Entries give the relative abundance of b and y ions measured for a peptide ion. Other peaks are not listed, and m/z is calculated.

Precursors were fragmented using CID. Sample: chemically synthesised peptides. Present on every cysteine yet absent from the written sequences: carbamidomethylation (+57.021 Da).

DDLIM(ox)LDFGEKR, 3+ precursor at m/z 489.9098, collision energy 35
[
mass=175.119; int=86; ion=y1
mass=231.061; int=103; ion=b2
mass=245.143; int=21; ion=y4 2+
mass=303.214; int=324; ion=y2
mass=318.677; int=109; ion=y5 2+
mass=344.145; int=174; ion=b3
mass=376.190; int=93; ion=y6 2+
mass=432.732; int=140; ion=y7 2+
mass=457.229; int=144; ion=b4
mass=489.278; int=1; ion=y4
mass=506.250; int=1000; ion=y8 2+
mass=562.792; int=704; ion=y9 2+
mass=604.265; int=34; ion=b5
mass=619.334; int=494; ion=y10 2+
mass=636.346; int=34; ion=y5
mass=647.305; int=18; ion=b11 2+
mass=676.848; int=25; ion=y11 2+
mass=717.349; int=13; ion=b6
mass=751.373; int=18; ion=y6
mass=832.376; int=25; ion=b7
mass=864.457; int=9; ion=y7
mass=1011.493; int=1; ion=y8
mass=1165.508; int=1; ion=b10
]

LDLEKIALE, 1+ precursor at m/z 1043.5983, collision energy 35
[
mass=342.202; int=17; ion=b3
mass=445.266; int=2; ion=y4
mass=471.245; int=90; ion=b4
mass=573.361; int=42; ion=y5
mass=599.340; int=103; ion=b5
mass=702.403; int=12; ion=y6
mass=712.424; int=481; ion=b6
mass=783.461; int=440; ion=b7
mass=815.487; int=103; ion=y7
mass=896.545; int=1000; ion=b8
mass=930.514; int=3; ion=y8
]

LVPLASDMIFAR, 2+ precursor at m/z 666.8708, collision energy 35
[
mass=213.160; int=8; ion=b2
mass=246.156; int=4; ion=y2
mass=310.213; int=5; ion=b3
mass=393.224; int=17; ion=y3
mass=420.208; int=1; ion=y7 2+
mass=423.297; int=5; ion=b4
mass=494.334; int=11; ion=b5
mass=506.309; int=6; ion=y4
mass=512.268; int=2; ion=y9 2+
mass=560.795; int=1000; ion=y10 2+
mass=581.366; int=10; ion=b6
mass=610.329; int=9; ion=y11 2+
mass=637.349; int=9; ion=y5
mass=696.393; int=3; ion=b7
mass=752.376; int=9; ion=y6
mass=827.433; int=4; ion=b8
mass=839.408; int=25; ion=y7
mass=910.445; int=18; ion=y8
mass=940.517; int=16; ion=b9
mass=1023.529; int=6; ion=y9
mass=1087.586; int=6; ion=b10
mass=1120.582; int=55; ion=y10
mass=1158.623; int=4; ion=b11
mass=1219.650; int=1; ion=y11
]

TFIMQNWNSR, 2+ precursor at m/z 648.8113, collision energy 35
[
mass=249.123; int=437; ion=b2
mass=262.151; int=81; ion=y2
mass=362.207; int=359; ion=b3
mass=376.194; int=206; ion=y3
mass=402.691; int=54; ion=y6 2+
mass=468.211; int=55; ion=y7 2+
mass=493.248; int=137; ion=b4
mass=524.753; int=618; ion=y8 2+
mass=562.273; int=283; ion=y4
mass=598.287; int=52; ion=y9 2+
mass=621.307; int=266; ion=b5
mass=676.316; int=617; ion=y5
mass=735.349; int=112; ion=b6
mass=804.375; int=697; ion=y6
mass=921.429; int=114; ion=b7
mass=935.415; int=1000; ion=y7
mass=1035.472; int=87; ion=b8
mass=1048.499; int=571; ion=y8
mass=1122.504; int=37; ion=b9
mass=1195.568; int=5; ion=y9
]

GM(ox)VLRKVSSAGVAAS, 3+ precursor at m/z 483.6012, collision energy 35
[
mass=177.087; int=31; ion=y2
mass=205.064; int=13; ion=b2
mass=248.124; int=17; ion=y3
mass=287.163; int=2; ion=b5 2+
mass=304.133; int=13; ion=b3
mass=347.193; int=2; ion=y4
mass=351.210; int=18; ion=b6 2+
mass=400.744; int=76; ion=b7 2+
mass=404.214; int=6; ion=y5
mass=417.217; int=15; ion=b4
mass=444.260; int=12; ion=b8 2+
mass=475.251; int=21; ion=y6
mass=487.776; int=3; ion=b9 2+
mass=516.793; int=1; ion=y11 2+
mass=523.295; int=18; ion=b10 2+
mass=551.805; int=20; ion=b11 2+
mass=562.283; int=4; ion=y7
mass=573.318; int=12; ion=b5
mass=573.336; int=12; ion=y12 2+
mass=601.340; int=195; ion=b12 2+
mass=622.870; int=61; ion=y13 2+
mass=636.858; int=480; ion=b13 2+
mass=649.315; int=3; ion=y8
mass=672.377; int=1000; ion=b14 2+
mass=696.387; int=21; ion=y14 2+
mass=701.413; int=12; ion=b6
mass=748.384; int=2; ion=y9
mass=800.481; int=14; ion=b7
mass=876.479; int=1; ion=y10
mass=887.513; int=3; ion=b8
mass=974.545; int=1; ion=b9
mass=1032.580; int=1; ion=y11
mass=1045.582; int=1; ion=b10
mass=1102.604; int=1; ion=b11
mass=1145.664; int=1; ion=y12
]

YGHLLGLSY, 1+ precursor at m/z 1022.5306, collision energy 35
[
mass=358.151; int=63; ion=b3
mass=382.197; int=3; ion=y3
mass=439.219; int=6; ion=y4
mass=471.235; int=113; ion=b4
mass=552.303; int=24; ion=y5
mass=584.319; int=322; ion=b5
mass=641.341; int=238; ion=b6
mass=665.387; int=40; ion=y6
mass=754.425; int=1000; ion=b7
mass=802.446; int=225; ion=y7
mass=841.457; int=612; ion=b8
mass=859.467; int=21; ion=y8
]

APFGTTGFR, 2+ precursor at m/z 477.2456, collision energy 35
[
mass=169.097; int=75; ion=b2
mass=175.119; int=16; ion=y1
mass=240.632; int=2; ion=y4 2+
mass=291.156; int=3; ion=y5 2+
mass=316.166; int=71; ion=b3
mass=319.666; int=1; ion=y6 2+
mass=322.187; int=10; ion=y2
mass=373.187; int=39; ion=b4
mass=379.209; int=69; ion=y3
mass=393.201; int=87; ion=y7 2+
mass=441.727; int=1000; ion=y8 2+
mass=480.257; int=8; ion=y4
mass=575.282; int=14; ion=b6
mass=581.304; int=111; ion=y5
mass=632.304; int=2; ion=b7
mass=638.326; int=378; ion=y6
mass=779.372; int=8; ion=b8
mass=785.394; int=403; ion=y7
mass=882.447; int=13; ion=y8
]

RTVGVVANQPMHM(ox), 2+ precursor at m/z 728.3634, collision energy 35
[
mass=258.156; int=16; ion=b2
mass=303.112; int=148; ion=y2
mass=306.695; int=2; ion=b6 2+
mass=342.214; int=2; ion=b7 2+
mass=357.224; int=17; ion=b3
mass=399.235; int=13; ion=b8 2+
mass=414.246; int=19; ion=b4
mass=434.153; int=25; ion=y3
mass=463.264; int=34; ion=b9 2+
mass=472.210; int=10; ion=y8 2+
mass=511.791; int=59; ion=b10 2+
mass=513.314; int=178; ion=b5
mass=521.744; int=7; ion=y9 2+
mass=531.205; int=288; ion=y4
mass=550.255; int=4; ion=y10 2+
mass=577.311; int=25; ion=b11 2+
mass=612.383; int=168; ion=b6
mass=645.840; int=1000; ion=b12 2+
mass=650.313; int=16; ion=y12 2+
mass=659.264; int=23; ion=y5
mass=683.420; int=131; ion=b7
mass=773.307; int=59; ion=y6
mass=797.463; int=149; ion=b8
mass=844.344; int=114; ion=y7
mass=925.521; int=786; ion=b9
mass=943.412; int=118; ion=y8
mass=1022.574; int=23; ion=b10
mass=1099.502; int=29; ion=y10
mass=1153.615; int=542; ion=b11
mass=1198.571; int=13; ion=y11
mass=1290.674; int=45; ion=b12
mass=1299.618; int=11; ion=y12
]

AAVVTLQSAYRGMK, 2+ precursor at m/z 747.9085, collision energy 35
[
mass=242.150; int=154; ion=b3
mass=278.153; int=14; ion=y2
mass=335.175; int=102; ion=y3
mass=341.218; int=107; ion=b4
mass=406.708; int=24; ion=y7 2+
mass=442.266; int=131; ion=b5
mass=470.737; int=58; ion=y8 2+
mass=491.276; int=182; ion=y4
mass=527.279; int=101; ion=y9 2+
mass=555.350; int=115; ion=b6
mass=577.803; int=225; ion=y10 2+
mass=580.825; int=90; ion=b11 2+
mass=609.336; int=88; ion=b12 2+
mass=627.337; int=602; ion=y11 2+
mass=654.339; int=331; ion=y5
mass=674.856; int=49; ion=b13 2+
mass=676.871; int=509; ion=y12 2+
mass=683.409; int=173; ion=b7
mass=712.390; int=291; ion=y13 2+
mass=725.376; int=543; ion=y6
mass=770.441; int=34; ion=b8
mass=812.408; int=976; ion=y7
mass=841.478; int=24; ion=b9
mass=940.467; int=1000; ion=y8
mass=1004.541; int=29; ion=b10
mass=1053.551; int=548; ion=y9
mass=1154.599; int=786; ion=y10
mass=1160.642; int=232; ion=b11
mass=1217.664; int=151; ion=b12
mass=1253.667; int=182; ion=y11
mass=1348.704; int=333; ion=b13
mass=1352.735; int=26; ion=y12
]

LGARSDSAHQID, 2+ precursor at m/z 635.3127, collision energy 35
[
mass=242.150; int=4; ion=b3
mass=247.129; int=3; ion=y2
mass=375.187; int=18; ion=y3
mass=379.693; int=1; ion=b8 2+
mass=398.251; int=3; ion=b4
mass=448.223; int=122; ion=b9 2+
mass=485.283; int=4; ion=b5
mass=512.246; int=1000; ion=y4
mass=512.252; int=1000; ion=b10 2+
mass=550.260; int=13; ion=y10 2+
mass=568.794; int=419; ion=b11 2+
mass=578.771; int=4; ion=y11 2+
mass=583.283; int=15; ion=y5
mass=600.310; int=90; ion=b6
mass=670.315; int=39; ion=y6
mass=687.342; int=6; ion=b7
mass=758.379; int=78; ion=b8
mass=785.342; int=3; ion=y7
mass=872.374; int=4; ion=y8
mass=895.438; int=150; ion=b9
mass=1023.497; int=15; ion=b10
mass=1028.476; int=1; ion=y9
]

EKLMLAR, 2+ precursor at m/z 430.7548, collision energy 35
[
mass=175.119; int=227; ion=y1
mass=246.156; int=279; ion=y2
mass=258.145; int=54; ion=b2
mass=302.186; int=42; ion=y5 2+
mass=343.699; int=65; ion=b6 2+
mass=359.240; int=451; ion=y3
mass=366.233; int=255; ion=y6 2+
mass=371.229; int=176; ion=b3
mass=490.281; int=511; ion=y4
mass=502.269; int=43; ion=b4
mass=603.365; int=1000; ion=y5
mass=615.353; int=24; ion=b5
mass=686.391; int=99; ion=b6
mass=731.460; int=47; ion=y6
]